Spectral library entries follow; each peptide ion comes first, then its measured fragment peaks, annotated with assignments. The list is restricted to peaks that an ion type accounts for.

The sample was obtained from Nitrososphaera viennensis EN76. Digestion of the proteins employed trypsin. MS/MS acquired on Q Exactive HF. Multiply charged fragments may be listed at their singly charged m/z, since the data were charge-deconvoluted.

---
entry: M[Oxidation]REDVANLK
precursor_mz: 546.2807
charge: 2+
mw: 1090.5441
mz: [1091.55, 832.36, 86.10, 147.11, 129.10, 768.36, 718.32, 130.09, 260.20, 84.08, 945.44, 647.28, 548.21, 881.45, 917.45, 87.06, 654.32, 374.24, 544.34, 484.21, 619.28, 583.28, 357.21, 359.66, 242.19, 445.28, 804.36, 101.11, 415.18]
I: [100, 35, 32, 27, 22, 19, 15, 13, 12, 11, 10, 10, 8, 8, 8, 8, 5, 5, 5, 4, 3, 3, 3, 2, 2, 2, 2, 1, 1]
ion: ["p", "b7", "Imm-L/I", "y1", "y1-H2O", "b7-CH4SO", "b6", "y1-NH3", "y2", "Imm-K-NH3", "b8", "b5", "b4", "b8-CH4SO", "a8", "Imm-N", "b6-CH4SO", "y3", "y5", "b4-CH4SO", "a5", "b5-CH4SO", "y3-NH3", "b6 2+", "y2-H2O", "y4", "a7", "Imm-K", "int. EDVA"]
Certainty: confident, 99%

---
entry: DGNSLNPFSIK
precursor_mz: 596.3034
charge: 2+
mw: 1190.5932
mz: [591.35, 705.39, 87.06, 818.48, 905.51, 86.10, 347.23, 147.11, 173.06, 356.12, 88.04, 287.10, 374.13, 129.10, 332.16, 202.08, 145.06, 84.08, 130.09, 314.15, 172.07, 494.30, 260.20, 688.37, 174.09, 469.21, 269.09, 201.12, 687.38, 245.13, 445.24, 173.13]
I: [100, 79, 44, 43, 42, 32, 31, 30, 24, 20, 18, 16, 15, 13, 12, 12, 11, 11, 11, 10, 10, 10, 9, 8, 7, 7, 7, 6, 5, 5, 5, 5]
ion: ["y5", "y6", "Imm-N", "y7", "y8", "Imm-L/I", "y3", "y1", "b2", "b4-H2O", "a1", "b3", "b4", "y1-H2O", "int. PFS", "int. NS", "a2", "Imm-K-NH3", "y1-NH3", "int. PFS-H2O", "int. GN", "y4", "y2", "y6-NH3", "int. NS-CO", "b5-H2O", "b3-H2O", "int. SL", "y6-H2O", "int. PF", "int. PFSI", "int. SL-CO"]
Certainty: confident, 99%

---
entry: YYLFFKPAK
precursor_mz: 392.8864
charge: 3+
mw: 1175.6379
mz: [136.08, 86.10, 737.43, 315.20, 129.10, 249.16, 120.08, 299.14, 590.36, 277.15, 84.08, 147.11, 233.16, 443.30, 130.09, 850.52, 327.13, 276.17, 169.10, 297.19, 261.16, 201.12, 218.15, 141.10, 200.14]
I: [100, 26, 26, 25, 21, 18, 16, 12, 12, 10, 9, 9, 7, 6, 5, 5, 4, 4, 3, 3, 2, 2, 2, 2, 1]
ion: ["Imm-Y", "Imm-L/I", "y6", "y3", "y1-H2O", "int. YL-CO", "Imm-F", "a2", "y5", "int. YL", "Imm-K-NH3", "y1", "int. LF-CO", "y4", "y1-NH3", "y7", "b2", "int. FK", "int. PA", "y3-H2O", "int. LF", "y2-NH3", "y2", "int. PA-CO", "y2-H2O"]
Certainty: confident, 99%